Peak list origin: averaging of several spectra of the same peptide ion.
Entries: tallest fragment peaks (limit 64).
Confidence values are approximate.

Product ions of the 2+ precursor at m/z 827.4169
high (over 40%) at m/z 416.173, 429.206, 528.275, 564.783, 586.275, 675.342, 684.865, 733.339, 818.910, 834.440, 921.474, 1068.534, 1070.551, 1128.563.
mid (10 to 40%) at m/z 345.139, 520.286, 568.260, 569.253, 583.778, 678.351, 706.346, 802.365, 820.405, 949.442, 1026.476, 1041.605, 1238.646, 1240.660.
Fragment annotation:
520.286: y4+
678.351: y6+ +SA
834.440: y8+ +GV
921.474: y9+ +S
1068.534: y10+ +F
1238.646: y12+ +GL
345.139: b4+
416.173: b5+ +A
586.275: b7+ +GL
733.339: b8+ +F
568.260: b7-H2O+
802.365: b9-H2O+
Suggested sequence: SEGAAGLFSGVSATMLR - strong, 90%
Modified residues: none
Monoisotopic mass: 1652.8192 Da
Matched intensity: 49%
Backbone bonds with an ion: 7 of 16

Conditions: Species: Zea mays. Tandem mass spectra were obtained by CID.